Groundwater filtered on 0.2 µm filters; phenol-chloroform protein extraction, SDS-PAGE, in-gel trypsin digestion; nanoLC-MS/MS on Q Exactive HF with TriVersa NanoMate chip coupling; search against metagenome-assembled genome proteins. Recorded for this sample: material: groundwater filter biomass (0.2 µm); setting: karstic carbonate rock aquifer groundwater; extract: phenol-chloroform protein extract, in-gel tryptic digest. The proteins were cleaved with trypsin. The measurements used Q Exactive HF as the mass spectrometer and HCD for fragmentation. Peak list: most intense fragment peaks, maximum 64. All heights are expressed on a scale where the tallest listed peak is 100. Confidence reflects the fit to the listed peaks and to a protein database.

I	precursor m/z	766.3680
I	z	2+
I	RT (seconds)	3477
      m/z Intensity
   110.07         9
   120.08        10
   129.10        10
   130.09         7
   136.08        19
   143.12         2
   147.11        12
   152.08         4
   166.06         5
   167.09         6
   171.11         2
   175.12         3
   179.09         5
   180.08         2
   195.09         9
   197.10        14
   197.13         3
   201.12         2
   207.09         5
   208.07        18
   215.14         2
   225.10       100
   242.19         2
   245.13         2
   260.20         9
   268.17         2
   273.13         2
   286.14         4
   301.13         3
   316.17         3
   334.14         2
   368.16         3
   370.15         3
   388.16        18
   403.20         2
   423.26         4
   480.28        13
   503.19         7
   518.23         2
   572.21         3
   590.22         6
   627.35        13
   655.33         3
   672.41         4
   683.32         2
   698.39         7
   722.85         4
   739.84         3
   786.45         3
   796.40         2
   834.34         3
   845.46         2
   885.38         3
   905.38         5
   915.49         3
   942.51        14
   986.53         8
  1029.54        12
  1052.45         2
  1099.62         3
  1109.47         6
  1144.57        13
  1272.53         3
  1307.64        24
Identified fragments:
147.11 y1 +K
260.20 y2 +L
423.26 y3 +Y
480.28 y4 +G
627.35 y5 +F
698.39 y6 +A
845.46 y7 +F
942.51 y8 +P
1029.54 y9 +S
1144.57 y10 +D
1307.64 y11 +Y
722.85 y12^2 +H
225.10 b2 +SH
388.16 b3 +Y
503.19 b4 +D
590.22 b5 +S
834.34 b7 +PF
905.38 b8 +A
1052.45 b9 +F
1109.47 b10 +G
1272.53 b11 +Y
129.10 y1-H2O
130.09 y1-NH3
242.19 y2-H2O
207.09 b2-H2O
370.15 b3-H2O
572.21 b5-H2O
197.10 a2
245.13 internal PF
273.13 internal HY-CO
301.13 internal HY
316.17 internal PFA
368.16 internal FGY
403.20 internal SPFA
683.32 internal PFAFGY
110.07 H immonium
120.08 F immonium
136.08 Y immonium
Peptide call: SHYDSPFAFGYLK 99%
Modified residues: none
Elemental formula: C74H98N16O20
Share of listed intensity explained: 78%
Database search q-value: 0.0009
Residues whose order the peaks leave open: none